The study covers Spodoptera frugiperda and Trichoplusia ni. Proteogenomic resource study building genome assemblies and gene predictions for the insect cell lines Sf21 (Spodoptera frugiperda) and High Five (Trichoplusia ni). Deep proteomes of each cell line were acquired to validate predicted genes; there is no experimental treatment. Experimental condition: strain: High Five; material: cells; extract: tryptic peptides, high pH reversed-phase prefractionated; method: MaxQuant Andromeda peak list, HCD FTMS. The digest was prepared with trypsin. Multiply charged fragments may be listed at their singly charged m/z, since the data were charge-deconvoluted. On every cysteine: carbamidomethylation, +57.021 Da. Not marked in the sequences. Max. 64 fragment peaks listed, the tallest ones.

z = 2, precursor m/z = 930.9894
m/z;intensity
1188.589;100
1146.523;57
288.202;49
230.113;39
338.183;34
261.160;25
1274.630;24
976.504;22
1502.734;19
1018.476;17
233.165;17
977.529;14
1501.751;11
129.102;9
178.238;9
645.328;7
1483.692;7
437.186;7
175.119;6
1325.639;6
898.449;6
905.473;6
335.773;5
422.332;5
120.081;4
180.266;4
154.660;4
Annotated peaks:
ion	m/z
y1	175.12
y2	288.20
y8	1018.48
y9	1146.52
y10	1274.63
y13	1501.75
b2	261.16
a2	233.17
imm F	120.08
Hits:
1) LFVGGLKQDIEEEDLR	probable, 90%
Molecular formula: C82H133N21O28; Calculated monoisotopic mass: 1859.9629 Da; Mass error: +0.7 ppm; Matched intensity: 41%; From protein: LOW QUALITY PROTEIN: heterogeneous nuclear ribonucleoprotein A1, A2/B1 homolog (LOC113505806, A0A7E5WUC4); Precursor neutral mass: 1859.964 Da